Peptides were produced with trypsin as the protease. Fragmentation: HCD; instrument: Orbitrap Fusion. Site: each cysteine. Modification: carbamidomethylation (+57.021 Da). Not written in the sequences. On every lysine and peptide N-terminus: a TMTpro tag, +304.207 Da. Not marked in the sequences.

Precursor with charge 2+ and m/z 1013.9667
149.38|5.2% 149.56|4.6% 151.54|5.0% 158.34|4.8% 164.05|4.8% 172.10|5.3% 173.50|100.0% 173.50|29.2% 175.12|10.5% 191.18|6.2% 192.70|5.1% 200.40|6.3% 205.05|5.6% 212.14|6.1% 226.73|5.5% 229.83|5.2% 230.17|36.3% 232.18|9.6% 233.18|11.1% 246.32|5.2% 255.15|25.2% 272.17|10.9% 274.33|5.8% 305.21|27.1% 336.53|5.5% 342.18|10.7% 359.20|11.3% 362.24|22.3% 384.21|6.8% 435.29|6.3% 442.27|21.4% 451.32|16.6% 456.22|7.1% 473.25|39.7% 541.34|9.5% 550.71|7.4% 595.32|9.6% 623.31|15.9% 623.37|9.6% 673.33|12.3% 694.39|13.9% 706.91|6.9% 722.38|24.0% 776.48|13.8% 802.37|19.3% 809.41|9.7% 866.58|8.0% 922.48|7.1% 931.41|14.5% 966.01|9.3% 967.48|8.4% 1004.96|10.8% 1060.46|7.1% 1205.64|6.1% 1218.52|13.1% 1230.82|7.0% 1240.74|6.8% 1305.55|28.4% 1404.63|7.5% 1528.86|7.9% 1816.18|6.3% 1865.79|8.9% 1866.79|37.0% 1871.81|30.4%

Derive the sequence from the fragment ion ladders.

Charge 2+ and m/z 1013.9667 put the neutral mass of the precursor at 2025.919 Da.

The y series is read from the C-terminus and starts from water plus a proton (19.018):
y1 175.12: +156.10 = R
y2 272.17: +97.05 = P
y3 359.20: +87.03 = S
y4 473.25: +114.05 = N
y6 673.33: +200.08 = tentatively A + E, order unknown
y7 802.37: +129.04 = E
y8 931.41: +129.04 = E
y9 1060.46: +129.05 = E
y11 1218.52: +158.06 = tentatively A + S, or G + T, order unknown
y12 1305.55: +87.03 = S
y13 1404.63: +99.08 = V
Gap from the last y ion to MH+: 622.30 = unidentified residues

b ions, from the N-terminus, starting at a proton (1.007):
b1 362.24: +361.23 = G with the terminal +304.21
b3 623.31: +261.07 = tentatively C(+57.02) + T, or M(+15.99) + N, order unknown
b4 722.38: +99.07 = V
b5 809.41: +87.03 = S
b7 967.48: +158.07 = tentatively A + S, or G + T, order unknown

Reading, N- to C-terminus: G<gap 261.07>VS<gap 158.07>EEE<gap 200.08>NSPR (unresolved stretches are given as masses).

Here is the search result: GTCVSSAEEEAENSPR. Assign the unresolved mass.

261.07: TC(cam), 261.078 by calculation
158.07: SA, 158.069 by calculation
200.08: AE, 200.080 by calculation
Total: 2025.923 Da calculated, 2025.919 Da from the precursor.

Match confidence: 0.99
Peak annotations: 175.12 y1, 255.15 y2-NH3, 272.17 y2, 305.21 intact tag, 342.18 y3-NH3, 359.20 y3, 362.24 b1, 435.29 a2, 456.22 y4-NH3, 473.25 y4, 595.32 a3, 623.31 b3, 673.33 y6, 694.39 a4, 722.38 b4, 802.37 y7, 809.41 b5, 931.41 y8, 967.48 b7, 1004.96 prec-H2O++, 1060.46 y9, 1218.52 y11, 1305.55 y12, 1404.63 y13